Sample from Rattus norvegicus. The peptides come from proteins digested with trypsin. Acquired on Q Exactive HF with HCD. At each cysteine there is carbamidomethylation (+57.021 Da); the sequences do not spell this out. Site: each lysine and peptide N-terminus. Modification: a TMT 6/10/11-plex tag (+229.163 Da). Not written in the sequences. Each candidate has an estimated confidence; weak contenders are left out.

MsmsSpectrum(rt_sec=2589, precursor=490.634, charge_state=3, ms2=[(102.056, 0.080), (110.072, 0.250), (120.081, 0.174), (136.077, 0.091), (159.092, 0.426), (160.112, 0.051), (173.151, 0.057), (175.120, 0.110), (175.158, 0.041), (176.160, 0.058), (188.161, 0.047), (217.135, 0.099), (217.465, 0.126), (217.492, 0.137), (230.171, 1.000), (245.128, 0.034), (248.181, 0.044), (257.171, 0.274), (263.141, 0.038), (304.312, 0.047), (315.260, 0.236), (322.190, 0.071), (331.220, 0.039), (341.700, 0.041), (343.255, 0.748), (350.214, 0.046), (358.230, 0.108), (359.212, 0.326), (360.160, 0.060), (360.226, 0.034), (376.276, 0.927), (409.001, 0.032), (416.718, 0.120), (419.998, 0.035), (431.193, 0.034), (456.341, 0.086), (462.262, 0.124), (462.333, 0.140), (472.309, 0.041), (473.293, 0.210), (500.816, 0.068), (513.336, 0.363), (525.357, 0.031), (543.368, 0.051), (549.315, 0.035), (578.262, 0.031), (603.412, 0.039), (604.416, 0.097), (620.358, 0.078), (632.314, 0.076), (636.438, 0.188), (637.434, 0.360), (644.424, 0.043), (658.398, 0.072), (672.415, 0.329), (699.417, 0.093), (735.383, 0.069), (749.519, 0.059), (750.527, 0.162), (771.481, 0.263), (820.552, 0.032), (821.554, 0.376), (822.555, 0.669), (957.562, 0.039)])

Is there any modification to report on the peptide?
No, there is none to report.

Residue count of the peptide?
The peptide is 8 residues long.

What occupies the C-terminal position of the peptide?
K, that is, lysine.

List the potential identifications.
#1 LISEVWHK: 0.99

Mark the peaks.
376.276 y_1, 513.336 y_2, 257.171 y_2++, 699.417 y_3, 350.214 y_3++, 343.255 b_1, 456.341 b_2, 543.368 b_3, 672.415 b_4, 771.481 b_5, 957.562 b_6, 341.700 y_3-NH3++, 525.357 b_3-H2O, 315.260 a_1, 644.424 a_4, 102.056 imm(E), 110.072 imm(H), 159.092 imm(W), 230.171 intact tag